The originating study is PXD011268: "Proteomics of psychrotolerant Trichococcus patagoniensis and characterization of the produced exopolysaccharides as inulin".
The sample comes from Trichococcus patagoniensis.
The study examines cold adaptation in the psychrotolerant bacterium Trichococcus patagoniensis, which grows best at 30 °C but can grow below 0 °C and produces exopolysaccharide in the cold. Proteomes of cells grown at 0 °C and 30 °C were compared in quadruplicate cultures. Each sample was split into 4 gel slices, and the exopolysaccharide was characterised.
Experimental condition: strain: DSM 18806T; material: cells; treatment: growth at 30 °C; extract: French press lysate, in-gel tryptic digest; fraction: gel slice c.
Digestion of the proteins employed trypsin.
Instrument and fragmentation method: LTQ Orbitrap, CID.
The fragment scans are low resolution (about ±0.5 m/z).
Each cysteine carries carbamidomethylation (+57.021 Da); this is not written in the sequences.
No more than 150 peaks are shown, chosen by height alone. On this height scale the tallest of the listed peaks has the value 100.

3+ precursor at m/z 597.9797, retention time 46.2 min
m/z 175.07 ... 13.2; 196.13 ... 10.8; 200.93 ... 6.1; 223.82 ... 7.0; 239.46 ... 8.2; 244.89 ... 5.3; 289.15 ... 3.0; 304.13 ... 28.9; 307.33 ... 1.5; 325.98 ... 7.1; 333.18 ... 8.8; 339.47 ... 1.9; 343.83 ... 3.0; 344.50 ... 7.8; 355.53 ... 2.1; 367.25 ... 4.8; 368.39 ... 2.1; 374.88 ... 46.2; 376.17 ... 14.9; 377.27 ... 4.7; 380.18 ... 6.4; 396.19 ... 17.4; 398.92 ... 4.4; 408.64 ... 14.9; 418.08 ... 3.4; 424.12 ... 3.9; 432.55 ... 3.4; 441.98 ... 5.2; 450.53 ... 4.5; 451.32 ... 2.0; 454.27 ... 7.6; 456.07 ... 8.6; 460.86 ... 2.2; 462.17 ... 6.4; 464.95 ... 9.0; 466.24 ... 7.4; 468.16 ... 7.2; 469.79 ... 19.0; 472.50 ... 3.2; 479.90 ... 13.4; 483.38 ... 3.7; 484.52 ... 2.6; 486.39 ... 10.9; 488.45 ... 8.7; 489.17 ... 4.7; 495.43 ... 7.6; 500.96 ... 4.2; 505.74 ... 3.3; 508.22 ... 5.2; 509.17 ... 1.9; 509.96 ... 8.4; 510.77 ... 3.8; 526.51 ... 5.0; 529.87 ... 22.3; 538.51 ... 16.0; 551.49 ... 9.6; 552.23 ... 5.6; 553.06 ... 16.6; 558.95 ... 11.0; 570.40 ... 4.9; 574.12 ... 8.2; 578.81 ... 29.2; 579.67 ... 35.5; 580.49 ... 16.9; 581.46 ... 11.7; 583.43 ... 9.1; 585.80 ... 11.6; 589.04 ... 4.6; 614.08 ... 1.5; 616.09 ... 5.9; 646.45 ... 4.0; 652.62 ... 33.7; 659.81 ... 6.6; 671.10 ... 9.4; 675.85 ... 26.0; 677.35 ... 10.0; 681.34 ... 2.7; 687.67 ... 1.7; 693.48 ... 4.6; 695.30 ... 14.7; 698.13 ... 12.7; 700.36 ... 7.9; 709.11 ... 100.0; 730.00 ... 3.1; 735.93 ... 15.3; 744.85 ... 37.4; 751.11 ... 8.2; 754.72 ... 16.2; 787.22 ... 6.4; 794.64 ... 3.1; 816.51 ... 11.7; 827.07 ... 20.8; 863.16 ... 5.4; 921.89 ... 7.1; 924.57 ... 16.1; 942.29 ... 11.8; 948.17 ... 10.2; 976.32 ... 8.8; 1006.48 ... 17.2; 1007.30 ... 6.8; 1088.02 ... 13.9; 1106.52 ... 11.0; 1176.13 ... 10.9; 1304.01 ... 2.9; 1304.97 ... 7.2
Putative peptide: VSSNITNFLEAQLAER
Probability correct: 0.99
Modified residues: none
Chemical formula: C77H126N22O27
Theoretical neutral mass: 1790.9163 Da
Precursor mass error: +0.6 ppm
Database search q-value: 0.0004
Residues the ladder does not order: V1-I5, T6-L9, E10-Q12
Peak labels: 175.07 is y1, 304.13 is y2, 374.88 is y3, 408.64 is y7^2, 479.90 is b9-H2O^2, 488.45 is y4 or b9^2, 529.87 is y9-H2O^2, 579.67 is b11-H2O^2, 646.45 is y11^2, 652.62 is b12^2, 709.11 is b13^2, 735.93 is b14-H2O^2, 744.85 is b14^2, 816.51 is y7, 976.32 is b9